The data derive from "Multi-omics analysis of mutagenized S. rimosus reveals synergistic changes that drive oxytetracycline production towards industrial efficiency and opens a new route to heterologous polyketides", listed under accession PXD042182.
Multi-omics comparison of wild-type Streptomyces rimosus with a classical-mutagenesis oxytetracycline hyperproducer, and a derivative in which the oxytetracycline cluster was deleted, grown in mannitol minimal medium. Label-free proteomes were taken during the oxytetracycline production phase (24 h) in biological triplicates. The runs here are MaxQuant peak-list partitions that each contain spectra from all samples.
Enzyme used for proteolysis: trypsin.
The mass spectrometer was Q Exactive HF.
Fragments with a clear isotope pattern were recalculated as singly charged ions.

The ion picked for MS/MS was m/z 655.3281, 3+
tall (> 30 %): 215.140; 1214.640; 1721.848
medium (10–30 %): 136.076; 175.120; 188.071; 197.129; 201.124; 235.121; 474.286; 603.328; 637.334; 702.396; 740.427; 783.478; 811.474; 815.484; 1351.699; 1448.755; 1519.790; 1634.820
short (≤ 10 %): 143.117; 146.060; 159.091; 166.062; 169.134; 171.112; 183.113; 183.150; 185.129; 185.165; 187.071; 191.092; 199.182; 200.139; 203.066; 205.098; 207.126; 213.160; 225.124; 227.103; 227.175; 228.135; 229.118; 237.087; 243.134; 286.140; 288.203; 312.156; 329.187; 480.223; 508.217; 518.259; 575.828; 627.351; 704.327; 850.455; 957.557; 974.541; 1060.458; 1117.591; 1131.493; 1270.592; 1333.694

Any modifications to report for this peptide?
Yes, this peptide carries carbamidomethylation on C9.

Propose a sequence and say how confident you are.
#1 ELSDAPHPC[Carbamidomethyl]AALVEWLR, near certain, 99%

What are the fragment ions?
159.091 -> imm W, 175.120 -> y1, 183.113 -> internal LS-18, 185.129 -> internal AL, 185.165 -> internal LV-28, 187.071 -> internal DA, 201.124 -> internal LS, 203.066 -> internal SD, 207.126 -> internal PH-28, 213.160 -> internal LV, 215.140 -> a2, 225.124 -> b2-18, 229.118 -> internal VE, 235.121 -> internal PH, 243.134 -> b2, 288.203 -> y2, 312.156 -> b3-18, 474.286 -> y3, 603.328 -> y4, 702.396 -> y5, 815.484 -> y6, 957.557 -> y8, 1060.458 -> b10-18, 1117.591 -> y9, 1131.493 -> b11-18, 1214.640 -> y10, 1333.694 -> y11-18, 1351.699 -> y11, 1448.755 -> y12, 1519.790 -> y13, 1634.820 -> y14, 1721.848 -> y15